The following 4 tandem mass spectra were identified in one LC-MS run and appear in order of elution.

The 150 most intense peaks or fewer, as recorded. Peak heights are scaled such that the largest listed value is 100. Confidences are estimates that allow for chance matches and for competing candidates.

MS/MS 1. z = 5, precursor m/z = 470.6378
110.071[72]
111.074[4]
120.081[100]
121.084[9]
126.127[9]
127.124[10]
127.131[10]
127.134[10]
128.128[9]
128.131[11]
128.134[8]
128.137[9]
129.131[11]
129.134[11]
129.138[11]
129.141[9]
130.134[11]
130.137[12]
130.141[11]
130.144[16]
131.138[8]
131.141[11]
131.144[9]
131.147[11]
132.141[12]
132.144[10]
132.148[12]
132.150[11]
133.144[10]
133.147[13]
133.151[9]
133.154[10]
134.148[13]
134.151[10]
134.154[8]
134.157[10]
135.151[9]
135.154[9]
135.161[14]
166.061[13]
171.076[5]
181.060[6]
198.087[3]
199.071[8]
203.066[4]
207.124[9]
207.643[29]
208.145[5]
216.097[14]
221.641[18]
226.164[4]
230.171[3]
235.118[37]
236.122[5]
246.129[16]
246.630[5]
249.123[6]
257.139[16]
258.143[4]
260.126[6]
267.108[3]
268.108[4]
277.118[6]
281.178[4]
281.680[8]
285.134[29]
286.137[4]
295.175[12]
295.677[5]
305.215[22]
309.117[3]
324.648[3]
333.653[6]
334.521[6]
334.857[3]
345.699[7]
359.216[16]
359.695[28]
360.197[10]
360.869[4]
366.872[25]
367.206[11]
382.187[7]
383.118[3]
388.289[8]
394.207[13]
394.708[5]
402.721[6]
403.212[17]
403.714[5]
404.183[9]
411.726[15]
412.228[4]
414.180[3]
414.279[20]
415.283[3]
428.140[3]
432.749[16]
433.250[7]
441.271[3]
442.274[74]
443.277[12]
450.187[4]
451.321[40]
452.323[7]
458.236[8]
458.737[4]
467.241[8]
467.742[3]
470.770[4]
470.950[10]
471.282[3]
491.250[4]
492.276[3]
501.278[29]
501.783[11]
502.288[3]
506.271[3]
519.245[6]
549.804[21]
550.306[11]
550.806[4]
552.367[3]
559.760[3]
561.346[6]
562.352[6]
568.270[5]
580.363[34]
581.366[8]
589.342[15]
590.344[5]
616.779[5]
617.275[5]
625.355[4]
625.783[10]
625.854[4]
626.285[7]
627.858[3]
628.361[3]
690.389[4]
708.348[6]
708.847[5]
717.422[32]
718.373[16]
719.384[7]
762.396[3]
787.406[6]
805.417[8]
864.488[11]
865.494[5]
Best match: (+304.21)-HFESQSDDPHFHEK(+304.21) at M+1 99%
Taxon: Homo sapiens
Matched peaks:
110.07,immonium H
111.07,immonium H isotope
120.08,immonium F
121.08,immonium F isotope
126.13,tag reporter
127.12,tag reporter
127.13,tag reporter
127.13,tag reporter
128.13,tag reporter
128.13,tag reporter
128.13,tag reporter
128.14,tag reporter
129.13,tag reporter
129.13,tag reporter
129.14,tag reporter
129.14,tag reporter
130.13,tag reporter
130.14,tag reporter
130.14,tag reporter
130.14,tag reporter
131.14,tag reporter
131.14,tag reporter
131.14,tag reporter
131.15,tag reporter
132.14,tag reporter
132.14,tag reporter
132.15,tag reporter
132.15,tag reporter
133.14,tag reporter
133.15,tag reporter
133.15,tag reporter
133.15,tag reporter
134.15,tag reporter
134.15,tag reporter
134.15,tag reporter
134.16,tag reporter
135.15,tag reporter
135.15,tag reporter
135.16,tag reporter
198.09,int. SQ-H2O
203.07,int. SD
207.12,int. PH-CO
216.10,int. SQ
221.64,b1++
226.16,y1++
235.12,int. PH
236.12,int. PH isotope
249.12,int. FE-CO
257.14,int. HF-CO
258.14,int. HF-CO isotope
267.11,int. HE
277.12,int. FE
281.68,y2-H2O++
285.13,int. HF
286.14,int. HF isotope
295.18,b2++
295.68,b2++ isotope
305.22,cleaved tag
334.52,y5+++
334.86,y5+++ isotope
359.22,y3++
359.70,b3++
360.20,b3++ isotope
366.87,y6+++
367.21,y6+++ isotope
382.19,y13^5
394.21,b4-H2O++
394.71,b4-H2O++ isotope
403.21,b4++
403.71,b4++ isotope
414.18,int. FHE
414.28,a1
415.28,a1 isotope
432.75,y4++
433.25,y4++ isotope
442.27,b1
443.28,b1 isotope
451.32,y1
452.32,y1 isotope
458.24,b5-H2O++
458.74,b5-H2O++ isotope
467.24,b5++
467.74,b5++ isotope
492.28,y5-H2O++
501.28,y5++
501.78,y5++ isotope
502.29,y5++ 2nd isotope
519.25,int. PHFH
549.80,y6++
550.31,y6++ isotope
550.81,y6++ 2nd isotope
559.76,b7-NH3++
561.35,a2
562.35,y2-H2O
568.27,b7++
580.36,y2
581.37,y2 isotope
589.34,b2
590.34,b2 isotope
616.78,b8-H2O++
617.28,b8-H2O++ isotope
625.78,b8++
626.29,b8++ isotope
690.39,a3
708.35,y9++
708.85,y9++ isotope
717.42,y3
787.41,b4-H2O
805.42,b4
864.49,y4
865.49,y4 isotope

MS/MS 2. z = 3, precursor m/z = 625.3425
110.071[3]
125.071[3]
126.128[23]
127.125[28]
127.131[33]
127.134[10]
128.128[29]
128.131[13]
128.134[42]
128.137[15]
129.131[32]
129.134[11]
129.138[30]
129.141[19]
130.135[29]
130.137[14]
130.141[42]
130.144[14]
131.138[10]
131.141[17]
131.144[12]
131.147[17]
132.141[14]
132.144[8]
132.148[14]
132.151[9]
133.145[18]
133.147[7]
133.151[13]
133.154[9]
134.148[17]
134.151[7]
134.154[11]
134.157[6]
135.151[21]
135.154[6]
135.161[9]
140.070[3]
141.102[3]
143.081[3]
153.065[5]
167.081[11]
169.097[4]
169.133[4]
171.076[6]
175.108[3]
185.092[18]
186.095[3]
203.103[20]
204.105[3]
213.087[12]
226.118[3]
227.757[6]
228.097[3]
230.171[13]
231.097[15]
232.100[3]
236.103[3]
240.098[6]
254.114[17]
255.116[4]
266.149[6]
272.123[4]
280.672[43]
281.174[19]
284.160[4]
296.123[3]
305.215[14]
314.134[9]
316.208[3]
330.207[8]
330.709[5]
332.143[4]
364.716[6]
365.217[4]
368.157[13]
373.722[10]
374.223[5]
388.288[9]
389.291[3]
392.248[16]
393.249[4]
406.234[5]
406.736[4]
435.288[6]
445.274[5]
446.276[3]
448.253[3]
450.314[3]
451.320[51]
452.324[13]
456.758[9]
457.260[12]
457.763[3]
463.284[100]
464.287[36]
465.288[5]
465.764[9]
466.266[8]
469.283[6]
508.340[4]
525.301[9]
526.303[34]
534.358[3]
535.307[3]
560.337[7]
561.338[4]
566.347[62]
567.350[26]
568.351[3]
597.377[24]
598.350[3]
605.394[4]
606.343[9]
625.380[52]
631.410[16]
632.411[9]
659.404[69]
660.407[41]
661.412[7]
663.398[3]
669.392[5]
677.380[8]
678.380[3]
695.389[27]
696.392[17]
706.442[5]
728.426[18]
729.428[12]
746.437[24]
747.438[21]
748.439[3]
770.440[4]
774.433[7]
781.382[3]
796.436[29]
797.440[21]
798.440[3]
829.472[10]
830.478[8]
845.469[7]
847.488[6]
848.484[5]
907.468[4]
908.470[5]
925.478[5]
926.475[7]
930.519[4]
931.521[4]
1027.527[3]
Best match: (+304.21)-SAPVSTTETEDK(+304.21) at M+1 99%
Taxon: Homo sapiens
Matched peaks:
126.13,tag reporter
127.13,tag reporter
127.13,tag reporter
127.13,tag reporter
128.13,tag reporter
128.13,tag reporter
128.13,tag reporter
128.14,tag reporter
129.13,tag reporter
129.13,tag reporter
129.14,tag reporter
129.14,tag reporter
130.14,tag reporter
130.14,tag reporter
130.14,tag reporter
130.14,tag reporter
131.14,tag reporter
131.14,tag reporter
131.14,tag reporter
131.15,tag reporter
132.14,tag reporter
132.14,tag reporter
132.15,tag reporter
132.15,tag reporter
133.15,tag reporter
133.15,tag reporter
133.15,tag reporter
133.15,tag reporter
134.15,tag reporter
134.15,tag reporter
134.15,tag reporter
134.16,tag reporter
135.15,tag reporter
135.15,tag reporter
135.16,tag reporter
141.10,int. AP-CO
169.10,int. AP
175.11,int. TT-CO
185.09,int. TT-H2O
186.10,int. TT-H2O isotope
203.10,int. TT
204.11,int. TT isotope
213.09,int. TE-H2O
231.10,int. TE
232.10,int. TE isotope
266.15,int. PVS-H2O
284.16,int. PVS
305.22,cleaved tag
314.13,int. TTE-H2O
332.14,int. TTE
392.25,b1
393.25,b1 isotope
435.29,a2
445.27,b2-H2O
446.28,b2-H2O isotope
451.32,y1
452.32,y1 isotope
463.28,b2
464.29,b2 isotope
465.29,b2 2nd isotope
560.34,b3
561.34,b3 isotope
566.35,y2
567.35,y2 isotope
568.35,y2 2nd isotope
631.41,a4
632.41,a4 isotope
659.40,b4
660.41,b4 isotope
661.41,b4 2nd isotope
677.38,y3-H2O
678.38,y3-H2O isotope
695.39,y3
696.39,y3 isotope
728.43,b5-H2O
729.43,b5-H2O isotope
746.44,b5
747.44,b5 isotope
748.44,b5 2nd isotope
796.44,y4
797.44,y4 isotope
798.44,y4 2nd isotope
829.47,b6-H2O
830.48,b6-H2O isotope
847.49,b6
848.48,b6 isotope
907.47,y5-H2O
908.47,y5-H2O isotope
925.48,y5
926.48,y5 isotope
930.52,b7-H2O
931.52,b7-H2O isotope

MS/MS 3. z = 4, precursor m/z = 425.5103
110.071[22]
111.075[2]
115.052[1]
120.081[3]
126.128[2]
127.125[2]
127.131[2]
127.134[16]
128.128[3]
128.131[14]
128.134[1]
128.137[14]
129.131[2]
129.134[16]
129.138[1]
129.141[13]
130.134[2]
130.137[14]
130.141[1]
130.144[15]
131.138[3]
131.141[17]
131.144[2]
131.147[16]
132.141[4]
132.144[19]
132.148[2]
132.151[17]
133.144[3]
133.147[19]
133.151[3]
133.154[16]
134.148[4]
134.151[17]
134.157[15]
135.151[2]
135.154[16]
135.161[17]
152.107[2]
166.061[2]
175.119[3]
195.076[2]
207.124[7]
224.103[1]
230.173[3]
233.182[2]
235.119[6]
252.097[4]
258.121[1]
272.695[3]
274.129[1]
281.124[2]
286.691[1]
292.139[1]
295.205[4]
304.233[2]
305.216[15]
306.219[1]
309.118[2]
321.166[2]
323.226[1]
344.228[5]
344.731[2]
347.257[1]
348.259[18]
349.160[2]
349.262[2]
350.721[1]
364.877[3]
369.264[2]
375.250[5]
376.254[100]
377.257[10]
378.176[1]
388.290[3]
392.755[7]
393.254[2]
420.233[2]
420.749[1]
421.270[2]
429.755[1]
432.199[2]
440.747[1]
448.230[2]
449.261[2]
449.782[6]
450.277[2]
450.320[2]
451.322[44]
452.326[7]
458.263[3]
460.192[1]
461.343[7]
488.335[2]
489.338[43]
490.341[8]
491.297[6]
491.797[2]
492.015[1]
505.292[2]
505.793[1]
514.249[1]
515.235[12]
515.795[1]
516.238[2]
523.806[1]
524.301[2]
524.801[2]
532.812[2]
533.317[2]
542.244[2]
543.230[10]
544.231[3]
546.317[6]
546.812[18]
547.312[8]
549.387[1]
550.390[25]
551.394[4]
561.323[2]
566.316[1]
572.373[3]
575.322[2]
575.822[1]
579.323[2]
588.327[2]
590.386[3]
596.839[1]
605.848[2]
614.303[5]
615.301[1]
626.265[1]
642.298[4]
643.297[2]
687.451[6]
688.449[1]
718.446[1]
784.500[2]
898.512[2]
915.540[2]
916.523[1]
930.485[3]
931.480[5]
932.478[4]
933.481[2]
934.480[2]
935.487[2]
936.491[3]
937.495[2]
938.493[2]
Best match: (+304.21)-ALTQT(-18.01)GGPHVK(+304.21) 90%
Taxon: Homo sapiens
Matched peaks:
110.07,immonium H
111.08,immonium H isotope
115.05,int. GG
126.13,tag reporter
127.13,tag reporter
127.13,tag reporter
127.13,tag reporter
128.13,tag reporter
128.13,tag reporter
128.13,tag reporter
128.14,tag reporter
129.13,tag reporter
129.13,tag reporter
129.14,tag reporter
129.14,tag reporter
130.13,tag reporter
130.14,tag reporter
130.14,tag reporter
130.14,tag reporter
131.14,tag reporter
131.14,tag reporter
131.14,tag reporter
131.15,tag reporter
132.14,tag reporter
132.14,tag reporter
132.15,tag reporter
132.15,tag reporter
133.14,tag reporter
133.15,tag reporter
133.15,tag reporter
133.15,tag reporter
134.15,tag reporter
134.15,tag reporter
134.16,tag reporter
135.15,tag reporter
135.15,tag reporter
135.16,tag reporter
207.12,int. PH-CO
235.12,int. PH
292.14,int. GPH
305.22,cleaved tag
306.22,cleaved tag isotope
344.23,y3++
344.73,y3++ isotope
348.26,a1
349.26,a1 isotope
376.25,b1
377.26,b1 isotope
392.76,y4++
393.25,y4++ isotope
421.27,y5++
449.78,y6++
451.32,y1
452.33,y1 isotope
461.34,a2
489.34,b2
490.34,b2 isotope
491.30,y7++
491.80,y7++ isotope
546.32,y8-H2O++
546.81,y8-NH3++
547.31,y8-NH3++ isotope
550.39,y2
551.39,y2 isotope
566.32,b9-H2O++
572.37,b3-H2O
575.32,b9++
575.82,b9++ isotope
590.39,b3
596.84,y9-H2O++
605.85,y9++
687.45,y3
688.45,y3 isotope
718.45,b4
784.50,y4

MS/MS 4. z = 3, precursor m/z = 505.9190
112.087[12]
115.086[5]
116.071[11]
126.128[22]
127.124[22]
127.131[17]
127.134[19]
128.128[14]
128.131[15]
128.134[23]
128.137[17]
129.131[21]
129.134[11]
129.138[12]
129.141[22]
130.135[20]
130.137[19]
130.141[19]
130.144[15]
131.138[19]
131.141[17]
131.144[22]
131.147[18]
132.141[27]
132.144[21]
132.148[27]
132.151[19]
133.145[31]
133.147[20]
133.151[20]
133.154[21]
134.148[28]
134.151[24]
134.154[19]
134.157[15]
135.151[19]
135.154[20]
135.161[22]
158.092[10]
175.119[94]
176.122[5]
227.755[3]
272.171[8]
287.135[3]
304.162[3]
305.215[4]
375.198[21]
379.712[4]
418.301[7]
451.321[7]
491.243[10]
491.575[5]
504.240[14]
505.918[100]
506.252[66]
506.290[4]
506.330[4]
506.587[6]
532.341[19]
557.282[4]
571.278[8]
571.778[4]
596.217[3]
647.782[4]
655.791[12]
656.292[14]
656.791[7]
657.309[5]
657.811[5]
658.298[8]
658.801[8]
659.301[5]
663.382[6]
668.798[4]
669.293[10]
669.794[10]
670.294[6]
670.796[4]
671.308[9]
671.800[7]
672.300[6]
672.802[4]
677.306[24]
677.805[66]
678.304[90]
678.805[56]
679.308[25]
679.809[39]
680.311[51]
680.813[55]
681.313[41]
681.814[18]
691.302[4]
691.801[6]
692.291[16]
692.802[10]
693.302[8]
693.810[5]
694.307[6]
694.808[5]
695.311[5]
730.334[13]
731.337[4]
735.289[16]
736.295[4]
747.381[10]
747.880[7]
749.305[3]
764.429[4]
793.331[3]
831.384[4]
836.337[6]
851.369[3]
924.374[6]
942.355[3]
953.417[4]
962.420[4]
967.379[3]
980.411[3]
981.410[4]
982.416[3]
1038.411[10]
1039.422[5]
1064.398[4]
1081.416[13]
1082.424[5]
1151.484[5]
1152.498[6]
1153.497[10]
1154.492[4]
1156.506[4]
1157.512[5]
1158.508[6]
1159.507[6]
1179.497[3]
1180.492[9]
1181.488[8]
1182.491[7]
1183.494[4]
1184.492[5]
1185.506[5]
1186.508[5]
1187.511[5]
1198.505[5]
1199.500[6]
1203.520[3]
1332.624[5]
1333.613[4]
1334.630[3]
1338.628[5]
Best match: (+304.21)-LNMTPEEAER and a sodium ion in place of a proton (+21.982 Da), position not fixed by the fragments 90%
Taxon: Homo sapiens
Matched peaks:
112.09,immonium R-NH3
126.13,tag reporter
127.12,tag reporter
127.13,tag reporter
127.13,tag reporter
128.13,tag reporter
128.13,tag reporter
128.13,tag reporter
128.14,tag reporter
129.13,tag reporter
129.13,tag reporter
129.14,tag reporter
129.14,tag reporter
130.14,tag reporter
130.14,tag reporter
130.14,tag reporter
130.14,tag reporter
131.14,tag reporter
131.14,tag reporter
131.14,tag reporter
131.15,tag reporter
132.14,tag reporter
132.14,tag reporter
132.15,tag reporter
132.15,tag reporter
133.15,tag reporter
133.15,tag reporter
133.15,tag reporter
133.15,tag reporter
134.15,tag reporter
134.15,tag reporter
134.15,tag reporter
134.16,tag reporter
135.15,tag reporter
135.15,tag reporter
135.16,tag reporter
158.09,y1-NH3
175.12,y1
176.12,y1 isotope
287.14,y2-NH3
304.16,y2
305.22,cleaved tag
375.20,y3
418.30,b1
504.24,y4
505.92,prec+++
506.25,prec+++ isotope
506.59,prec+++ 2nd isotope
532.34,b2
663.38,b3
735.29,y6-NH3
736.30,y6-NH3 isotope
764.43,b4
836.34,y7-NH3
967.38,y8-NH3
1081.42,y9-NH3
1082.42,y9-NH3 isotope

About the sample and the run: The sample was taken from Homo sapiens. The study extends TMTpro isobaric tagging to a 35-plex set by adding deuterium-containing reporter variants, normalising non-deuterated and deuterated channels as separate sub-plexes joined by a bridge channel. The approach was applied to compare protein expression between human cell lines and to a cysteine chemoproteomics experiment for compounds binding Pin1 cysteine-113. Recorded for this sample: material: cells. Digestion enzyme: trypsin. The data were collected using HCD fragmentation.